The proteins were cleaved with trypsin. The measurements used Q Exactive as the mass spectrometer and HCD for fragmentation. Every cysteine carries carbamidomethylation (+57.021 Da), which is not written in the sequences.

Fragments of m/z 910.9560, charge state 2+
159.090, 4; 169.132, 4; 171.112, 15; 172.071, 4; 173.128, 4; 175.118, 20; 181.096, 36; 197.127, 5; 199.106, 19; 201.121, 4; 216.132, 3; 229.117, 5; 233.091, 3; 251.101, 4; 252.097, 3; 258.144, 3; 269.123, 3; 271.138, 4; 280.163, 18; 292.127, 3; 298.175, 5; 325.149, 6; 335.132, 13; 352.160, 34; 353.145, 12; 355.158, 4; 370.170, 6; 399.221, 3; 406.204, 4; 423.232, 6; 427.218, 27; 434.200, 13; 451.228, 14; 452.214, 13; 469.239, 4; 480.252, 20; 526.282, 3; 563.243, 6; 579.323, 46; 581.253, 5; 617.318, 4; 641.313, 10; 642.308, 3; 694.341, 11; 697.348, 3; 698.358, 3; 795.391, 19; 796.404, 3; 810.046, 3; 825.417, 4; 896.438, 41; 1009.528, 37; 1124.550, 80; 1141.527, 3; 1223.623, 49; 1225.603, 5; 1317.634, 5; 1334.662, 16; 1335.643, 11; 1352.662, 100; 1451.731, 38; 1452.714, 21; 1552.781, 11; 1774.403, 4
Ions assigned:
175.118,y1
579.323,y5
694.341,y6
795.391,y7
896.438,y8
1009.528,y9
1124.550,y10
1223.623,y11
1352.662,y12
1451.731,y13
1552.781,y14
825.417,y15++
172.071,b2
269.123,b3
370.170,b4
469.239,b5
697.348,b7
1334.662,y12-H2O
1335.643,y12-NH3
252.097,b3-NH3
352.160,b4-H2O
353.145,b4-NH3
451.228,b5-H2O
452.214,b5-NH3
581.253,b6-NH3
171.112,int. PT-CO
173.128,int. TV-CO
181.096,int. PT-H2O
199.106,int. PT
201.121,int. TV
229.117,int. VE
258.144,int. TGV
280.163,int. PTV-H2O
298.175,int. PTV
427.218,int. PTVE
526.282,int. PTVEV
641.313,int. PTVEVD
Assignment: GNPTVEVDLTTDTGVFR
Match confidence: 0.98
Chemical formula: C78H125N21O29 | Intensity explained: 82% | Order not fixed by the main ion series: G1-N2, T13-F16